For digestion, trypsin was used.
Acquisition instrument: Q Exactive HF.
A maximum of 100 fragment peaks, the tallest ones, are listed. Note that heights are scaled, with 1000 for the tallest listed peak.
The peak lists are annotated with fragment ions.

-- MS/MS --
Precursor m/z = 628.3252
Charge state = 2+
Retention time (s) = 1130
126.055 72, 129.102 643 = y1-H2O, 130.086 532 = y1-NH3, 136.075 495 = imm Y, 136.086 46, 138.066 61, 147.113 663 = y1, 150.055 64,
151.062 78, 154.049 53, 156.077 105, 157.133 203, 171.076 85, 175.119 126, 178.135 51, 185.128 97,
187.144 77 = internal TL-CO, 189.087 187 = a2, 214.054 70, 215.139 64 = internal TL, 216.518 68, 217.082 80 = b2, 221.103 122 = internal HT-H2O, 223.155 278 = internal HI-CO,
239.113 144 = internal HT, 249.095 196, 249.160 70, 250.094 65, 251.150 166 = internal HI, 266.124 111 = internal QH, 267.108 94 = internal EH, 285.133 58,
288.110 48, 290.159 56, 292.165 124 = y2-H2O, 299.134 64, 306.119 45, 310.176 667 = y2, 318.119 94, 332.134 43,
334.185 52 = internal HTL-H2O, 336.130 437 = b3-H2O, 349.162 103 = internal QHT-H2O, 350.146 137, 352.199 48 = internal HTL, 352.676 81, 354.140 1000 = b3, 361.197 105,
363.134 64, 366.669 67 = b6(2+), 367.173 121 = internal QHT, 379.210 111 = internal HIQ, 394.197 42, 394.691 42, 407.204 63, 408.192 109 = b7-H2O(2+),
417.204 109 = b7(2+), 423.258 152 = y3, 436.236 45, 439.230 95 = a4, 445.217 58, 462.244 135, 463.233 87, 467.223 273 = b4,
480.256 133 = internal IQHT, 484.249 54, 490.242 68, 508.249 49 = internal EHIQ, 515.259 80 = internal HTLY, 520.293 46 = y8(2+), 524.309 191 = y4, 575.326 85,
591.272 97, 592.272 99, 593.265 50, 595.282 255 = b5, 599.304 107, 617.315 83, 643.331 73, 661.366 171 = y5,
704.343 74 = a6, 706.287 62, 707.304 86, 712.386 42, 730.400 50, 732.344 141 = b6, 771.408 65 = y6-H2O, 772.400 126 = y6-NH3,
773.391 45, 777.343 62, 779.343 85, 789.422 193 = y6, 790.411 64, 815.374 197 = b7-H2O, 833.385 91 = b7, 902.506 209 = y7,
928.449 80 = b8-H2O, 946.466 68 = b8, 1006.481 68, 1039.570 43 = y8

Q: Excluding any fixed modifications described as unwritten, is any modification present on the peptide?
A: Nope.

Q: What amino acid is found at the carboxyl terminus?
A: Lysine (K)

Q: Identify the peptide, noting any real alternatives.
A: SEHIQHTLYK (confident, 99%)

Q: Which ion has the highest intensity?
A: m/z 354.140 represents b3, namely the first 3 residues (SEH), charge 1+.

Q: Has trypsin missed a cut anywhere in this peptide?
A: No.